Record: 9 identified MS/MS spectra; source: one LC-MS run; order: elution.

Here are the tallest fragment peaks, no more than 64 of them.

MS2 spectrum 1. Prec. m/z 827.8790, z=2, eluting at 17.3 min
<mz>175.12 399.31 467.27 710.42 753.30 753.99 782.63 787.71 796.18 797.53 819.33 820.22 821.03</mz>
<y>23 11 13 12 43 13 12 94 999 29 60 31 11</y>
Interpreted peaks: y1 = 175.12; b3 = 399.31; y3 = 467.27; y5 = 710.42
Peptide call: RLEAM(+15.99)QAENEYER [fairly high, 90%]
Mods: oxidation on M5
Precursor mass error: +1.1 ppm
Share of listed intensity explained: 4%
Backbone bonds with an ion: 4 of 12
Organism: Toxoplasma gondii

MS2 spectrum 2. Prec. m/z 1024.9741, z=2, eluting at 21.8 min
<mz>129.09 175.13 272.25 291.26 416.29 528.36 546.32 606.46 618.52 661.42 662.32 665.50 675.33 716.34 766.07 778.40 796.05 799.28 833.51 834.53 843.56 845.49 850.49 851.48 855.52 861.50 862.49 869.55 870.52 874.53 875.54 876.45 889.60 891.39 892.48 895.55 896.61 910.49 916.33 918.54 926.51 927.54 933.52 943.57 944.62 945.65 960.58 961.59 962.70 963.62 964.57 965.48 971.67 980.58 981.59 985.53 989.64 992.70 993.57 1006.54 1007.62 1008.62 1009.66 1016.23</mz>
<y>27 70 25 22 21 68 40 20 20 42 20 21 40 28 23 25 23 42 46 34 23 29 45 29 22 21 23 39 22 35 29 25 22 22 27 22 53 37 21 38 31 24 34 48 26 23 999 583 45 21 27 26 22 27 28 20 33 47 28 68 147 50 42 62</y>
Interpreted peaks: y1-H2O = 129.09; y3 = 291.26; y6 = 618.52; b5 = 661.42; b5+i = 662.32; b7 = 855.52
Peptide call: SRC(+57.02)EKPPC(+57.02)AETDVDLSGK [fairly high, 90%]
Mods: carbamidomethylation on C3 and carbamidomethylation on C8
Precursor mass error: +1.6 ppm
Share of listed intensity explained: 4%
Backbone bonds with an ion: 4 of 17
Organism: Toxoplasma gondii

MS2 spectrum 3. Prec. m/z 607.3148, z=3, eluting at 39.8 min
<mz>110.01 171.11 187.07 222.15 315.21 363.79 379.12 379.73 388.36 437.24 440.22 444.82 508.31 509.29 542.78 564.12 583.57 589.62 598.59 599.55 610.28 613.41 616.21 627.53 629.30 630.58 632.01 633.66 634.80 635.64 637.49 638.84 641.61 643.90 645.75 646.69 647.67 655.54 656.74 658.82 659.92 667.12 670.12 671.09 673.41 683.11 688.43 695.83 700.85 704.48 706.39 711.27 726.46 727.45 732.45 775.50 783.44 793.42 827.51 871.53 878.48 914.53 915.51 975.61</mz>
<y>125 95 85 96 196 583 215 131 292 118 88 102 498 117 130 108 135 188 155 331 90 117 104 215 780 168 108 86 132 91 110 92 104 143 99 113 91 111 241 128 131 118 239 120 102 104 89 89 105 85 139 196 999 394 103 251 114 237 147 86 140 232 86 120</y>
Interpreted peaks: y3-H2O or y7(2+) = 315.21; y8(2+) = 363.79; b4 = 437.24; b9-H2O(2+) = 444.82; b5 = 508.31; b5+i = 509.29; y13-H2O(2+) = 599.55; y7 = 629.30; b14(2+) = 673.41; b7-H2O = 688.43; b7 = 706.39; y8 = 726.46; y8+i = 727.45; b8 = 793.42; y9 = 827.51; y10 = 914.53; y10+i = 915.51
Peptide call: HADLAPTSLSTPPGAASAR [high, 99%]
Mods: none
Precursor mass error: +0.1 ppm
Share of listed intensity explained: 45%
Backbone bonds with an ion: 9 of 18
Organism: Toxoplasma gondii

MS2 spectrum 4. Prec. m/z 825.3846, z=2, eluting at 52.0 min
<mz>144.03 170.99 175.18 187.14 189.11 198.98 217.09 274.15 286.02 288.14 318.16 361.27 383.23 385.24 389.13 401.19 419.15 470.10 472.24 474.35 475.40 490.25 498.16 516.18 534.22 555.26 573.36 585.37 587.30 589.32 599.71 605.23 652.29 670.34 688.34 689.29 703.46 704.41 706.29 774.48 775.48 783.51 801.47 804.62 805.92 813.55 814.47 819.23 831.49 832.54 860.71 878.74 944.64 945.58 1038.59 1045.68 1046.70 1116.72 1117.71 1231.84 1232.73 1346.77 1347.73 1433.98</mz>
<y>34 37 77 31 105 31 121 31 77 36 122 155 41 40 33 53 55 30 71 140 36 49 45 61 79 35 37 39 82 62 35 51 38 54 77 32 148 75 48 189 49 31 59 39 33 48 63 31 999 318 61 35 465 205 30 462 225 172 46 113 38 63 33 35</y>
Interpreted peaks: y1 = 175.18; a2 = 189.11; b2 = 217.09; y2 = 274.15; y3 = 361.27; b4-H2O = 401.19; b4 = 419.15; y4 = 474.35; y4+i = 475.40; b5-H2O = 516.18; b5 = 534.22; b6-H2O = 587.30; y5 = 589.32; b6 = 605.23; b7-H2O = 688.34; y6 = 703.46; y6+i = 704.41; b7 = 706.29; y7 = 774.48; y7+i = 775.48; b8-H2O = 801.47; y8-H2O = 813.55; y8-NH3 = 814.47; y8 = 831.49; y8+i = 832.54; y9 = 944.64; y9+i = 945.58; y10 = 1045.68; y10+i = 1046.70; y11 = 1116.72; y11+i = 1117.71; y12 = 1231.84; y12+i = 1232.73; y13 = 1346.77; y13+i = 1347.73
Peptide call: DTSDDATLGANDISVR [high, 99%]
Mods: none
Precursor mass error: +0.4 ppm
Share of listed intensity explained: 80%
Backbone bonds with an ion: 14 of 15
Organism: Toxoplasma gondii

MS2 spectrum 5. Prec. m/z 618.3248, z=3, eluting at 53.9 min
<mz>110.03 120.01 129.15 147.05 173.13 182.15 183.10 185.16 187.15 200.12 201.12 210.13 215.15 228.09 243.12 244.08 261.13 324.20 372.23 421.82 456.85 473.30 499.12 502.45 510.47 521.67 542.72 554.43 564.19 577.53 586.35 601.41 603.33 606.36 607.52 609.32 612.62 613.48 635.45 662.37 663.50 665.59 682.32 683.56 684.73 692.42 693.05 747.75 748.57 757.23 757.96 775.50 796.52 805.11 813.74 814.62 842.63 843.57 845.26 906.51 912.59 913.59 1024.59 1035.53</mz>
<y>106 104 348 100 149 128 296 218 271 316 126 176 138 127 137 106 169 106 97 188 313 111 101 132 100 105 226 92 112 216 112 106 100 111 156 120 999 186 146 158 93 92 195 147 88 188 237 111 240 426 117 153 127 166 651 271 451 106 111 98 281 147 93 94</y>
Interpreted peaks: H immonium = 110.03; y1-H2O = 129.15; y1 = 147.05; a2 = 200.12; b2-H2O = 210.13; b2 = 228.09; y2 = 261.13; b3-NH3 = 324.20; y3-NH3 = 372.23; y7(2+) = 456.85; y4 = 502.45; y9(2+) = 577.53; precursor-H2O(3+) = 612.62; y5 = 662.37; b6-H2O = 682.32; y11(2+) = 692.42; y12(2+) = 757.23; y6 = 775.50; y13(2+) = 813.74; y7 = 912.59; y7+i = 913.59
Peptide call: QVLEDDLKHLC(+57.02)IQNK [high, 99%]
Mods: carbamidomethylation on C11
Precursor mass error: +0.7 ppm
Share of listed intensity explained: 46%
Backbone bonds with an ion: 10 of 14
Organism: Toxoplasma gondii

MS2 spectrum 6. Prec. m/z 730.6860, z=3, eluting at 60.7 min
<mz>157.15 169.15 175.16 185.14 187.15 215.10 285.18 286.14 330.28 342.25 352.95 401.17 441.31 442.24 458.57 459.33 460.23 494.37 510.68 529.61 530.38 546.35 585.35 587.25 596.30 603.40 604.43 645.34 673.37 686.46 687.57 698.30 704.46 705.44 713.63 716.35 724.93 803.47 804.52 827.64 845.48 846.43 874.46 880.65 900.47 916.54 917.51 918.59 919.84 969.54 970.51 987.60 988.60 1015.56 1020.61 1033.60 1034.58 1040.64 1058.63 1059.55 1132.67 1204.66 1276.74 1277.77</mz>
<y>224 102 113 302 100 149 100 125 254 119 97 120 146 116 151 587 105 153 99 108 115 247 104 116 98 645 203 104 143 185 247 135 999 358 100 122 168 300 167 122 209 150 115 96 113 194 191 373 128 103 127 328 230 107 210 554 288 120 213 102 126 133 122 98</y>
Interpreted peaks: a2 = 157.15; b2 = 185.14; b3 = 286.14; y7(2+) = 352.95; y4-H2O = 441.31; y4 = 459.33; y4+i = 460.23; y5 = 546.35; y6-H2O = 585.35; y6 = 603.40; y6+i = 604.43; b6 = 645.34; y14(2+) = 673.37; y7-H2O = 686.46; y7 = 704.46; y7+i = 705.44; b7 = 716.35; precursor-H2O(3+) = 724.93; y8 = 803.47; y8+i = 804.52; b8 = 845.48; b9 = 916.54; y9 = 918.59; b10-H2O = 969.54; b10 = 987.60; b10+i = 988.60; y10-H2O = 1015.56; y10 = 1033.60; y10+i = 1034.58; b11 = 1058.63; b11+i = 1059.55; y11 = 1132.67
Peptide call: LATTEEAEAAAVDDVTGSPNTK [high, 99%]
Mods: none
Precursor mass error: +1.2 ppm
Share of listed intensity explained: 66%
Backbone bonds with an ion: 15 of 21
Organism: Toxoplasma gondii

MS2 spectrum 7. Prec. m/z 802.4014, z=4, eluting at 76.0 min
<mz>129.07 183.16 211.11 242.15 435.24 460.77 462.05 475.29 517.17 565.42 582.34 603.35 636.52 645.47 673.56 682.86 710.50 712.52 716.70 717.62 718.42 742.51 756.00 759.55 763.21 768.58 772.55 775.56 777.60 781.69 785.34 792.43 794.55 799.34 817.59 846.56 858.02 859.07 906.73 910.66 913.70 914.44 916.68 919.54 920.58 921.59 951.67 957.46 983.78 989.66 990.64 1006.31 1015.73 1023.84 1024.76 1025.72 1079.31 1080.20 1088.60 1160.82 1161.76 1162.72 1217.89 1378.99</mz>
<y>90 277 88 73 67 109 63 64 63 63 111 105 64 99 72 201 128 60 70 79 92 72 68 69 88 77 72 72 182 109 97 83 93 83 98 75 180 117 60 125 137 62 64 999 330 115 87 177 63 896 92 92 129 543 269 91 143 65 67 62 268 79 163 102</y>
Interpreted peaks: b2 = 129.07; b3 = 242.15; y4 = 475.29; y5 = 603.35; b7 = 636.52; y12(2+) = 673.56; y18(3+) = 682.86; y6 = 718.42; y14-H2O(2+) = 772.55; y14(2+) = 781.69; y7-H2O = 799.34; y7 = 817.59; y22(3+) = 858.02; y16(2+) = 910.66; y8 = 916.68; y24(3+) = 919.54; y18(2+) or b19(2+) = 1023.84; b20(2+) = 1088.60; b11 = 1161.76; b11+i = 1162.72; y21(2+) = 1217.89
Peptide call: AGLPLPSHLFQPEEEESGKEDVVDQSLQK [high, 98%]
Mods: none
Precursor mass error: -0.4 ppm
Share of listed intensity explained: 40%
Backbone bonds with an ion: 15 of 28
Organism: Toxoplasma gondii

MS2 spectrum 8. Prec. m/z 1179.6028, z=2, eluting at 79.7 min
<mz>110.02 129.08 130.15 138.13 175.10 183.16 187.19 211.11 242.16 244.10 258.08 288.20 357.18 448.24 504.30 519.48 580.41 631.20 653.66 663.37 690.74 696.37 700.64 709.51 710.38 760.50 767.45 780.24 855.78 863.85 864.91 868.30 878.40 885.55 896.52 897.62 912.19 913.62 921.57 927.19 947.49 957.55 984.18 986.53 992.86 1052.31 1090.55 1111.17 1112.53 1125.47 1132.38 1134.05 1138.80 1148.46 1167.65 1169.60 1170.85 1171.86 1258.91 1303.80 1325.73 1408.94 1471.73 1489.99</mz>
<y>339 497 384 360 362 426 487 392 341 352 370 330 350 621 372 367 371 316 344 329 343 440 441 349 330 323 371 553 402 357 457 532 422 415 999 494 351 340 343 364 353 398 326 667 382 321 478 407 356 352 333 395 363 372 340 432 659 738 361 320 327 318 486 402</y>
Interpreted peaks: y1-H2O = 129.08; y2-H2O = 242.16; b2 = 258.08; b3 = 357.18; y4 = 448.24; b4 = 504.30; y5 = 519.48; y7 = 760.50; precursor-H2O(2+) = 1170.85
Peptide call: QEVFPVREDFSTYQLASTIK [high, 99%]
Mods: none
Precursor mass error: +0.3 ppm
Share of listed intensity explained: 15%
Backbone bonds with an ion: 6 of 19
Organism: Toxoplasma gondii

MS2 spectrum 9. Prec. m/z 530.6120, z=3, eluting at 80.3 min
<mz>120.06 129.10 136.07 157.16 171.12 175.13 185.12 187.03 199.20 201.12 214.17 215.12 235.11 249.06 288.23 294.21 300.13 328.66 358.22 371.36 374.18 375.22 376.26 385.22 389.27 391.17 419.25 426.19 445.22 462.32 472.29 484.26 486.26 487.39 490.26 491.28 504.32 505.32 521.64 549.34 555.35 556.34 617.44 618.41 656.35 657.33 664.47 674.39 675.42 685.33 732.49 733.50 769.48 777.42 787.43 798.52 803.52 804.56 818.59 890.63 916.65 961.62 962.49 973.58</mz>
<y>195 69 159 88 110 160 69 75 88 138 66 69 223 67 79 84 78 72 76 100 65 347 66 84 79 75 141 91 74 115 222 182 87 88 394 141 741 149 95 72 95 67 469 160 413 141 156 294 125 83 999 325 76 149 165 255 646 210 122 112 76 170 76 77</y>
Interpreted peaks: y1-H2O = 157.16; y1 = 175.13; b2 = 249.06; y2 = 288.23; b7-H2O(2+) = 328.66; y3-NH3 = 358.22; y3 = 375.22; y3+i = 376.26; b8-H2O(2+) = 385.22; b4 = 419.25; a5 = 462.32; b5-H2O = 472.29; y4-H2O = 486.26; b10(2+) or y4-NH3 = 487.39; b5 = 490.26; b5+i = 491.28; y4 = 504.32; y4+i = 505.32; y5 = 617.44; y5+i = 618.41; b7-H2O = 656.35; b7-H2O+i = 657.33; b7 = 674.39; b7+i = 675.42; y6 = 732.49; y6+i = 733.50; b8-H2O = 769.48; b8 = 787.43; y7 = 803.52; y7+i = 804.56; y8 = 916.65; b10 = 973.58
Peptide call: TM(+15.99)GLAPSLADIESLR [high, 99%]
Mods: oxidation on M2
Precursor mass error: +0.7 ppm
Share of listed intensity explained: 67%
Backbone bonds with an ion: 11 of 14
Organism: Toxoplasma gondii

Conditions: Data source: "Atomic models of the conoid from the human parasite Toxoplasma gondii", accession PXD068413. Sampled organism(s): Toxoplasma gondii. Cryo-EM structures of the Toxoplasma gondii conoid complexes were determined and conoid proteins identified. Proteomics of isolated conoid preparations (gel-separated, pooled sections) supported protein identification; a single run is deposited. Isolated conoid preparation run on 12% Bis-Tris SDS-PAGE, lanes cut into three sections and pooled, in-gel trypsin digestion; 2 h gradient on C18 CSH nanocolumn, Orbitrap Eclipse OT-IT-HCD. The sample was digested using trypsin. Which instrument? Orbitrap Eclipse. Fragment masses are of low resolution, good to about 0.5 m/z.